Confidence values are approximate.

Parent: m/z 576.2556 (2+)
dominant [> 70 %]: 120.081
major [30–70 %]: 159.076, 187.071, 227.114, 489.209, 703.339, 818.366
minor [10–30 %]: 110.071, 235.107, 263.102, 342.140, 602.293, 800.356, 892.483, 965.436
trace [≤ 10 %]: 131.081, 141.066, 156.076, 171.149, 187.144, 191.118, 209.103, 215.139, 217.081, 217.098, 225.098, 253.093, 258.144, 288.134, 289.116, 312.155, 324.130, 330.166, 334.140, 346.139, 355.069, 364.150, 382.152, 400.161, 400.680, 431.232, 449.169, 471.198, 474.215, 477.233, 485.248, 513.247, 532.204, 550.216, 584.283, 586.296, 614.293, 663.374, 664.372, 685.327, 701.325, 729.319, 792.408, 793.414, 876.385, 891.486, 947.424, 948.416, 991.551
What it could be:
#1 DAFDTLFDHA, 99%
PTMs: none; Precursor mass error: +3.1 ppm; Share of listed intensity explained: 83%; Neutral mass: 1150.497 Da
Matched peaks: 110.071 (immonium H); 120.081 (immonium F); 159.076 (a2); 187.071 (b2); 187.144 (int(TL-CO)); 209.103 (y2-H2O); 215.139 (int(TL)); 217.081 (int(DT)); 225.098 (int(DH-CO)); 227.114 (y2); 235.107 (int(FD-CO)); 253.093 (int(DH)); 263.102 (int(FD)); 312.155 (int(DTL-H2O)); 324.130 (y3-H2O); 330.166 (int(DTL)); 334.140 (b3); 342.140 (y3); 346.139 (int(FDT-H2O)); 364.150 (int(FDT)); 400.161 (int(FDH)); 400.680 (y7-H2O(2+)); 449.169 (b4); 471.198 (y4-H2O); 474.215 (y8-H2O(2+)); 477.233 (int(FDTL)); 489.209 (y4); 513.247 (int(LFDH)); 532.204 (b5-H2O); 550.216 (b5); 584.283 (y5-H2O); 602.293 (y5); 685.327 (y6-H2O); 703.339 (y6); 800.356 (y7-H2O); 818.366 (y7); 947.424 (y8-H2O); 965.436 (y8)

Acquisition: This sample is of Homo sapiens origin. The fragments were produced by HCD.